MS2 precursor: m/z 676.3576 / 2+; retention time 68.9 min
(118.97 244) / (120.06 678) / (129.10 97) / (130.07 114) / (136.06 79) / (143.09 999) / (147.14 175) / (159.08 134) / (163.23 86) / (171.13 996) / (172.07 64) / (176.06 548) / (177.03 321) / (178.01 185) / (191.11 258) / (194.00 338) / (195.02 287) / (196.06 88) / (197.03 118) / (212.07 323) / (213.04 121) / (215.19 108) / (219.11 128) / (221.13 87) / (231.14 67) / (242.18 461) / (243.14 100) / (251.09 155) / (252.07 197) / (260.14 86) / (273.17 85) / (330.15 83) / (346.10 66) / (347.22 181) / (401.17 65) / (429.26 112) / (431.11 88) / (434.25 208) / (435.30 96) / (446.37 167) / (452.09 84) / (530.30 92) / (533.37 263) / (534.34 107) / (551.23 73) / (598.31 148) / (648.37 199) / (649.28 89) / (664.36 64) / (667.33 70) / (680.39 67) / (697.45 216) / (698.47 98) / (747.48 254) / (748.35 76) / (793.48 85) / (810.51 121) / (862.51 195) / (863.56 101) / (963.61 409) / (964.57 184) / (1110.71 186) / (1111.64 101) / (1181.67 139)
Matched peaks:
147.14 y1
260.14 y2
347.22 y3
434.25 y4
533.37 y5
648.37 y6
747.48 y7
862.51 y8
963.61 y9
1110.71 y10
1181.67 y11
171.13 b2
242.18 b3
129.10 y1-H2O
130.07 y1-NH3
143.09 a2
667.33 precursor-H2O²⁺
120.06 Imm-F
534.34 y5+i
649.28 y6+i
748.35 y7+i
863.56 y8+i
964.57 y9+i
1111.64 y10+i
Potential peptides:
1. GLAFTDVDVSSIK | 0.99
Calculated monoisotopic mass: 1350.7031 Da
Share of listed intensity explained: 52%
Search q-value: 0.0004
Order not fixed by the main ion series: G1-L2

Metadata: The digestion used trypsin. The peptide ions were fragmented by HCD. Fragment tolerance: 0.5 m/z.